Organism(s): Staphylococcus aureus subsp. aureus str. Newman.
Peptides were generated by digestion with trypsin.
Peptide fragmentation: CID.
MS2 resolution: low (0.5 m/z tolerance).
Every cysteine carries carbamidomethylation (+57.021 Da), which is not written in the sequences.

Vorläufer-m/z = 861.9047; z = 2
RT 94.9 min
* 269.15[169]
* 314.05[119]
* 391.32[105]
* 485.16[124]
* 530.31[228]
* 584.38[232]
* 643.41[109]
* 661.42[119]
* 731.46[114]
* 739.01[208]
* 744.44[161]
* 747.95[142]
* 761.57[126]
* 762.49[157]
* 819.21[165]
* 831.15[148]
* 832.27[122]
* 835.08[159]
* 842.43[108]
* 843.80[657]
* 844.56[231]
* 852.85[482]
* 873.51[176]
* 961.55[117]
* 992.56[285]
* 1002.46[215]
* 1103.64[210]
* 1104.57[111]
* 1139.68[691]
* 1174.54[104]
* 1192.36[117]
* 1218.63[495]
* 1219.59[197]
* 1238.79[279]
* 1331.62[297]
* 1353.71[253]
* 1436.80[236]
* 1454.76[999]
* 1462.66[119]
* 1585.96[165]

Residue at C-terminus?
Residue: lysine (K).

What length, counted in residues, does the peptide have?
16 residues long.

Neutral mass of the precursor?
1721.795 Da = 2 × (m/z − 1.00728).

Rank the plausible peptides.
1. HMTDVFETTASELGGK - 99%

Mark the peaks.
269.15  b2
485.16  b4
584.38  b5
643.41  y7-H2O
661.42  y7
731.46  b6
744.44  y8-H2O
762.49  y8
842.43  b7-H2O
852.85  p-H2O++
961.55  b8
992.56  y10
1139.68  y11
1238.79  y12
1331.62  b12-H2O
1353.71  y13
1436.80  y14-H2O
1454.76  y14
1462.66  b13
1585.96  y15

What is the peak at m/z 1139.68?
The annotation at m/z 1139.68 is y11, which stands for the last 11 residues (FETTASELGGK), charge 1+.

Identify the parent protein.
Peptidase M20/M25/M40 family protein (NWMN_1418, A0A0H3K8A2), residues 265 to 280.

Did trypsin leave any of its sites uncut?
No site was missed.